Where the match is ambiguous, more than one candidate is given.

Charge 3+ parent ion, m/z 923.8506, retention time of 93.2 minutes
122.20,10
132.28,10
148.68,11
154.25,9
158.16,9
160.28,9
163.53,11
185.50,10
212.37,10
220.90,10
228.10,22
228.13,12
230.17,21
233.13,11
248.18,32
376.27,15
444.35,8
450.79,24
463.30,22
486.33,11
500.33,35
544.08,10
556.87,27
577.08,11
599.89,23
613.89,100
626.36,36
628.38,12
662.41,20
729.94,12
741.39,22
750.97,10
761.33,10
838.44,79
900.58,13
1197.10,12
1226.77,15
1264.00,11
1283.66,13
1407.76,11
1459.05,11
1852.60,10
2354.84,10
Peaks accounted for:
y1 +K[TMT6plex]	376.27
y2 +S	463.30
y3 +Y	626.36
y4 +D	741.39
y5 +P	838.44
y10	1283.66
b4	900.58
b4^2	450.79
b5^2 +V	500.33
b6^2 +I	556.87
b7 +N	1226.77
b7^2	613.89
b8^2 +P	662.41
IN internal	228.13
whole tag	230.17
Proposed sequence: [TMT6plex]-VDK[TMT6plex]VVINPYFGLGAPDYSK[TMT6plex]
Estimated confidence: 99%
Chemical formula: C122[13C]12H208N25[15N]3O34
Theoretical neutral mass: 2768.5721 Da
Precursor error: -15.2 ppm
Share of listed intensity explained: 57%
Cleavages seen: 11 of 18
Protein: Krev interaction trapped protein 1 (Krit1, Q6S5J6)
Taxon: Mus musculus
Neutral mass: 2768.530 Da
Order taken from the database: V1-V4, F10-A14

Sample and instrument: The sample comes from Mus musculus. The sample: run type: fraction series; material: striatum; mixed conditions: vehicle + L-dopa and sitagliptin + L-dopa; fraction: fraction 01. Proteins were proteolysed with trypsin. MS2 spectra: HCD, acquired on Orbitrap Exploris 240.